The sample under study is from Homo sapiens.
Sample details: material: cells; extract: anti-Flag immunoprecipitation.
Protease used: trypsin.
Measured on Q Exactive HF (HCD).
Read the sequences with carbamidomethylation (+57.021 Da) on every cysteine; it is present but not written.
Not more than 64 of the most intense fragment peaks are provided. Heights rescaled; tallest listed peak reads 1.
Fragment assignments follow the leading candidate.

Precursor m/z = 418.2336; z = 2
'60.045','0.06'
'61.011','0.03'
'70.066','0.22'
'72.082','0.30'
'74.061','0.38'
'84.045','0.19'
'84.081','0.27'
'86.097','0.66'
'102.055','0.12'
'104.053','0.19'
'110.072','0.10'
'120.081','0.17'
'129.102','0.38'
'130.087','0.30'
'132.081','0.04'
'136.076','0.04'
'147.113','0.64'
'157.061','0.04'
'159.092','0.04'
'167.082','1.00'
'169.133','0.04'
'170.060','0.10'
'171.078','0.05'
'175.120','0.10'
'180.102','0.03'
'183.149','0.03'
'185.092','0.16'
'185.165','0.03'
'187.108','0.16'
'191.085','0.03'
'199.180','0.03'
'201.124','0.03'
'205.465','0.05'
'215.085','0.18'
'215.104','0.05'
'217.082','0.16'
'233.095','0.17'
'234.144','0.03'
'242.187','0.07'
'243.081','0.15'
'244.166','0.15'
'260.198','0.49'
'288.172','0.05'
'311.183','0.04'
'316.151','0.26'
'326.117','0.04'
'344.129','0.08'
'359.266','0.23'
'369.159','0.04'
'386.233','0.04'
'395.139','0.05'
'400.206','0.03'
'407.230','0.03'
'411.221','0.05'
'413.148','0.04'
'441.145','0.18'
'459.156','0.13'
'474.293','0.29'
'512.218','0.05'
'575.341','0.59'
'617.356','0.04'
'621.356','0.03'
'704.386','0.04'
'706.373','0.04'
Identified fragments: y1 +K at 147.113, y2 +P at 244.166, y3 +Y at 407.230, b3 +SDI at 316.151, y1-H2O at 129.102, y1-NH3 at 130.087, b4-H2O at 411.221, a1 at 60.045, imm(P) at 70.066, imm(K-NH3) at 84.081, imm(L/I) at 86.097, imm(Y) at 136.076
Best candidate: SDILYPK
Estimated confidence: low, 55%
Close rivals: none close
Measured neutral mass: 834.453 Da